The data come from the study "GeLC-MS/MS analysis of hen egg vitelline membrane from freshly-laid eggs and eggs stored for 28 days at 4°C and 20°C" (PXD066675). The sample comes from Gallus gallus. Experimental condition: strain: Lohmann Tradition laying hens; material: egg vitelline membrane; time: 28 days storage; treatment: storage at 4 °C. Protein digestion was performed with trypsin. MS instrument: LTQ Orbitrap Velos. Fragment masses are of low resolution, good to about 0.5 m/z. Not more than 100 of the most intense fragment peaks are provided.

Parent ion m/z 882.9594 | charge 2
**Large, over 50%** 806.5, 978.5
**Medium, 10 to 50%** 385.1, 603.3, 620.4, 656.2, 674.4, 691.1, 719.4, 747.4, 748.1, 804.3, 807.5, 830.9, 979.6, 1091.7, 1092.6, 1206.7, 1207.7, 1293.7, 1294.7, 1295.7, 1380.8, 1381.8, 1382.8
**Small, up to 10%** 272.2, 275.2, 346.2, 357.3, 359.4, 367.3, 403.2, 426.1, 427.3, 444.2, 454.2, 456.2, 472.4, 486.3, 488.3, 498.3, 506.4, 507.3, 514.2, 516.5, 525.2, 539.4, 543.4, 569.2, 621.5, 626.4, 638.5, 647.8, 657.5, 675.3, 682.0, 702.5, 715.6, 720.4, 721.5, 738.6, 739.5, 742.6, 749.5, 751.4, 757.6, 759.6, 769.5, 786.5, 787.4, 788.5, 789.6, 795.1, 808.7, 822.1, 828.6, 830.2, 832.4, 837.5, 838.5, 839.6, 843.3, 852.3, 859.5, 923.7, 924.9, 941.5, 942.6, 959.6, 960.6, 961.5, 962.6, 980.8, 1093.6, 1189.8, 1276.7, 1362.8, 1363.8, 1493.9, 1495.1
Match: SALLSSDITASVNC[Carbamidomethyl]AKK
Estimated confidence: 99%
Other candidates: none close
PTMs: carbamidomethylation on C14 | Chemical formula: C73H129N21O27S | Theoretical neutral mass: 1763.9087 Da | Bond coverage: 13 of 16 | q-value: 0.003 | Protein match: Lysozyme C (LYZ, P00698) | Protein positions: 99-115 | Species: Gallus gallus | Observed mass: 1763.904 Da | Stretches of unproven order: S1-A2, T9-A10
Fragment matches: y2 = 275.2, y3 = 346.2, y4 = 506.4, y5 = 620.4, y6 = 719.4, y7 = 806.5, y9 = 978.5, y10 = 1091.7, y11 = 1206.7, y12 = 1293.7, y13 = 1380.8, y13(2+) = 691.1, y14 = 1493.9, y14(2+) = 747.4, y15(2+) = 804.3, b3 = 272.2, b4 = 385.1, b5 = 472.4, b7 = 674.4, b8 = 787.4, b10 = 959.6, y4-H2O = 488.3, y5-NH3 = 603.3, y6-NH3 = 702.5, y8-H2O = 859.5, y9-H2O = 960.6, y9-NH3 = 961.5, y12-NH3 = 1276.7, y12-H2O(2+) = 638.5, y14-H2O(2+) = 738.6, b4-H2O = 367.3, b5-H2O = 454.2, b7-H2O = 656.2, b8-H2O = 769.5, b10-H2O = 941.5, a4 = 357.3, y5+i = 621.5, b7+i = 675.3, y6+i = 720.4, y7+i = 807.5, b10-H2O+i = 942.6, y9-NH3+i = 962.6, y9+i = 979.6, y10+i = 1092.6, y11+i = 1207.7, y12+i = 1294.7, y13+i = 1381.8